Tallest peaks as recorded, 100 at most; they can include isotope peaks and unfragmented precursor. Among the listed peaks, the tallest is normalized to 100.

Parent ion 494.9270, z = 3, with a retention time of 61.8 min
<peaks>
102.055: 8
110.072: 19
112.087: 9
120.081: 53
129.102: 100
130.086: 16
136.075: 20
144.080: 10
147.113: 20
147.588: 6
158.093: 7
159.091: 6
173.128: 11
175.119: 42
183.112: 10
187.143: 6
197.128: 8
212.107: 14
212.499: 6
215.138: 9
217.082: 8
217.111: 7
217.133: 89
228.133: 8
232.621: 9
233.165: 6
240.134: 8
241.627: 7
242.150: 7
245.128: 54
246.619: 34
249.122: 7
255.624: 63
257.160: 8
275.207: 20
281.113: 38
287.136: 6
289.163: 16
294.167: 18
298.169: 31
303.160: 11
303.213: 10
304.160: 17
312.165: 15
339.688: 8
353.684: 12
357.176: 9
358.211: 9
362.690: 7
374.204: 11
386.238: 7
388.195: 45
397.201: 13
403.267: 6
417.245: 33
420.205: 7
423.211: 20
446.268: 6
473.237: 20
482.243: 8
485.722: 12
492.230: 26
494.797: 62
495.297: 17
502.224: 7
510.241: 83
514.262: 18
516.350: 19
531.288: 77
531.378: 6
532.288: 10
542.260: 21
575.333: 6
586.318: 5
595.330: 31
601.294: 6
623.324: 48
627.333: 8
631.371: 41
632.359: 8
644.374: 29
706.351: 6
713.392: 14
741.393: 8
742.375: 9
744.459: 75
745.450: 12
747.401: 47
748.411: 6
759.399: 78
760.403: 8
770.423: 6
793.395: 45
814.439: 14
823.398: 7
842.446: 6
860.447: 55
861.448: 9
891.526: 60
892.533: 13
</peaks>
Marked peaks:
y(1) +R: 175.119
y(2) +E: 304.160
y(3) +L: 417.245
y(4) +N: 531.288
y(5) +L: 644.374
y(6) +S(+27.99): 759.399
y(7) +T: 860.447
b(2) +RH: 294.167
b(2)^2: 147.588
b(3) +E: 423.211
b(3)^2: 212.107
b(4) +S: 510.241
b(4)^2: 255.624
b(5) +L: 623.324
b(5)^2: 312.165
b(6)^2 +T: 362.690
b(7)^2 +S(+27.99): 420.205
y(1)-NH3: 158.093
y(2)-NH3: 287.136
y(4)-NH3: 514.262
y(6)-H2O: 741.393
y(6)-NH3: 742.375
y(7)-H2O: 842.446
b(4)-H2O: 492.230
b(4)-H2O^2: 246.619
b(5)-H2O^2: 303.160
b(6)-H2O^2: 353.684
a(5): 595.330
internal-NLE: 357.176
imm. E: 102.055
imm. H: 110.072
imm. R-NH3: 112.087
y(4)+i: 532.288
y(6)+i: 760.403
y(7)+i: 861.448
Peptide call: RHESLTS(+27.99)LNLER
Assignment confidence: 90%
Mods: formylation on S7
Theoretical neutral mass: 1481.7587 Da
Mass error: +0.3 ppm
Bonds covered: 10 of 11
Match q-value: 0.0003
From protein: Protein FAM162A (Fam162a, Q9D6U8)
Order taken from the database: R1-H2

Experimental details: Sample source (organism): Mus musculus. Sample details: genotype: wild type; material: heart; extract: integral membrane fraction (carbonate-extracted); time: adult. Enzyme used for proteolysis: trypsin.